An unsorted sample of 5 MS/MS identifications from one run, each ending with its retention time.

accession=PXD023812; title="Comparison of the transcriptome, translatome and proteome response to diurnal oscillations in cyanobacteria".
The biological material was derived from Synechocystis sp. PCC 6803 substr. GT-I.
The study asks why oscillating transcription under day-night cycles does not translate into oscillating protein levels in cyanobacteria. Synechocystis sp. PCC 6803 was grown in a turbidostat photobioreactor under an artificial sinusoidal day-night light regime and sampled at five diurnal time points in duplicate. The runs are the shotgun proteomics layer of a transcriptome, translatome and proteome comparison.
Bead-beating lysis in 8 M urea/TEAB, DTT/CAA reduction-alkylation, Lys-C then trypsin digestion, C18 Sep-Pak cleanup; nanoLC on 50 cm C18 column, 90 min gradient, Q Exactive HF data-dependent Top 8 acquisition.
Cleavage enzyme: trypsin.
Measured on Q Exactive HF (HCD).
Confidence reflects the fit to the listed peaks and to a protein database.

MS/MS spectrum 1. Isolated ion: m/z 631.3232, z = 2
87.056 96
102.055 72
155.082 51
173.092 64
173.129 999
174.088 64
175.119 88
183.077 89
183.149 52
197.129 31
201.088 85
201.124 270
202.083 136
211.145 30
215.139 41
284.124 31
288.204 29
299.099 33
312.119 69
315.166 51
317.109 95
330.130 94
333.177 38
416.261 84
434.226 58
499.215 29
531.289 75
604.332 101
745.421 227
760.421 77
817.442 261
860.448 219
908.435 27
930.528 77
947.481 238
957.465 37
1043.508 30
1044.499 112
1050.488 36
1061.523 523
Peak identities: 175.119 y1 | 288.204 y2 | 416.261 y3 | 531.289 y4 | 745.421 y6 | 860.448 y7 | 947.481 y8 | 1061.523 y9 | 201.124 b2 | 315.166 b3 | 1043.508 y9-18 | 1044.499 y9-17 | 499.215 b5-18 | 173.129 a2 | 174.088 int NS-28 | 197.129 int IT-18 | 202.083 int NS | 215.139 int IT | 299.099 int NSD-18 | 317.109 int NSD | 87.056 N immonium
Top candidate: SINSDITN[Deamidated]QIR (98%)
tR = 34.8 min

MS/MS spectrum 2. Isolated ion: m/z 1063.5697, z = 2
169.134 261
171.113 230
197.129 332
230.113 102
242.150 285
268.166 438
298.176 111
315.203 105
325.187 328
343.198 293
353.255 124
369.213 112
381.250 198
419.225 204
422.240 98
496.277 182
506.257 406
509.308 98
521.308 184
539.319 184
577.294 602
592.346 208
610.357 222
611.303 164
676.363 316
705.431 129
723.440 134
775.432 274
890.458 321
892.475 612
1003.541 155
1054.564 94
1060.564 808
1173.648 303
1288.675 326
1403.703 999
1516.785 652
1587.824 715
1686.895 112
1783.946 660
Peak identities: 419.225 y4 | 506.257 y5 | 577.294 y6 | 676.363 y7 | 775.432 y8 | 890.458 y9 | 1003.541 y10 | 1060.564 y11 | 1173.648 y12 | 1288.675 y13 | 1403.703 y14 | 1516.785 y15 | 1587.824 y16 | 1686.895 y17 | 1783.946 y18 | 892.475 y18^2 | 171.113 b2 | 242.150 b3 | 343.198 b4 | 539.319 b6 | 610.357 b7 | 723.440 b8 | 325.187 b4-18 | 422.240 b5-18 | 521.308 b6-18 | 592.346 b7-18 | 705.431 b8-18 | 315.203 a4 | 1054.564 precursor-18^2 | 169.134 int PV-28 | 197.129 int PV | 230.113 int GAT | 268.166 int PVA | 298.176 int TPV | 369.213 int ATPV | 381.250 int PVAI | 496.277 int PVAID | 611.303 int PVAIDD
Top candidate: LGATPVAIDDLGLDVVASGSQK (99%)
tR = 58.1 min

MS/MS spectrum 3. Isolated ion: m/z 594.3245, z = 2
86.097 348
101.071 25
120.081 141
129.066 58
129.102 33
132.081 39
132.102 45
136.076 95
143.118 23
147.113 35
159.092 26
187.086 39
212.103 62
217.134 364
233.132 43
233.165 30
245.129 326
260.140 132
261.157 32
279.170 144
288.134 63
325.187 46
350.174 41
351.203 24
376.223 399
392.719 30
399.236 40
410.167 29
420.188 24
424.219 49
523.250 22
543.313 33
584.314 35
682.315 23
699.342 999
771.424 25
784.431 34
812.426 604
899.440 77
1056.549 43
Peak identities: 132.102 y1 | 279.170 y2 | 376.223 y3 | 399.236 b3 | 584.314 b5 | 699.342 b6 | 350.174 b6^2 | 812.426 b7 | 1056.549 b9 | 682.315 b6-17 | 784.431 a7 | 217.134 int PF-28 | 245.129 int PF | 86.097 L/I immonium | 101.071 Q immonium | 120.081 F immonium
Top candidate: RLEGQDIPFL (99%)
tR = 52.7 min

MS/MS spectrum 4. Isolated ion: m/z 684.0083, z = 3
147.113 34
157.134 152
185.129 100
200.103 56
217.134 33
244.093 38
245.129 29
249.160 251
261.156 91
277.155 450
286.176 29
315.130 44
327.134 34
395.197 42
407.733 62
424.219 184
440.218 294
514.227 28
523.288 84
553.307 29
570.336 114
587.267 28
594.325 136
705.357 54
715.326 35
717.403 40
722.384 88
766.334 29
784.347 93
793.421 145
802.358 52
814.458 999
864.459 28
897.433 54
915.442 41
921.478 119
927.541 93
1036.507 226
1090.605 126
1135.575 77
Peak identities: 147.113 y1 | 261.156 y2 | 424.219 y3 | 523.288 y4 | 594.325 y5 | 722.384 y6 | 793.421 y7 | 864.459 y8 | 921.478 y9 | 1036.507 y10 | 1135.575 y11 | 185.129 b2 | 286.176 b3 | 587.267 b6 | 715.326 b7 | 802.358 b8 | 915.442 b9 | 705.357 y6-17 | 784.347 b8-18 | 897.433 b9-18 | 157.134 a2 | 200.103 int GAA | 244.093 int N[Deamidated]GA | 315.130 int N[Deamidated]AQ
Top candidate: ALTDN[Deamidated]AQSLVN[Deamidated]GAAQAVYNK (95%)
tR = 56.6 min

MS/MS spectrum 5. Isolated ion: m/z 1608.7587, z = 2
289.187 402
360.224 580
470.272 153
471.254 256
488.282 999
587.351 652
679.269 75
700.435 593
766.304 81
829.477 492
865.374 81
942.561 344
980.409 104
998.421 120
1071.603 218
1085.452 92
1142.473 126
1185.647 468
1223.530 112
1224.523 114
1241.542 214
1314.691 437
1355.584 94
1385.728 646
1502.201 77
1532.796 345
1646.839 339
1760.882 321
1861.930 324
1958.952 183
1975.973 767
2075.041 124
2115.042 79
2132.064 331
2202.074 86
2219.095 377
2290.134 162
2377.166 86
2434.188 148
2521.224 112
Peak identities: 289.187 y3 | 360.224 y4 | 488.282 y5 | 587.351 y6 | 700.435 y7 | 829.477 y8 | 942.561 y9 | 1071.603 y10 | 1185.647 y11 | 1314.691 y12 | 1385.728 y13 | 1532.796 y14 | 1646.839 y15 | 1760.882 y16 | 1861.930 y17 | 1975.973 y18 | 2075.041 y19 | 2132.064 y20 | 2219.095 y21 | 2290.134 y22 | 2377.166 y23 | 2434.188 y24 | 2521.224 y25 | 1502.201 y29^2 | 998.421 b10 | 1085.452 b11 | 1142.473 b12 | 1241.542 b13 | 1355.584 b14 | 471.254 y5-17 | 1958.952 y18-17 | 2115.042 y20-17 | 2202.074 y21-17 | 679.269 b6-17 | 766.304 b7-17 | 980.409 b10-18 | 1223.530 b13-18 | 1224.523 b13-17
Top candidate: VNYN[Deamidated]GFSGSASGVNTNNFAENELELVQAAAK (85%); or VN[Deamidated]YNGFSGSASGVNTNNFAENELELVQAAAK (10%)
tR = 59.6 min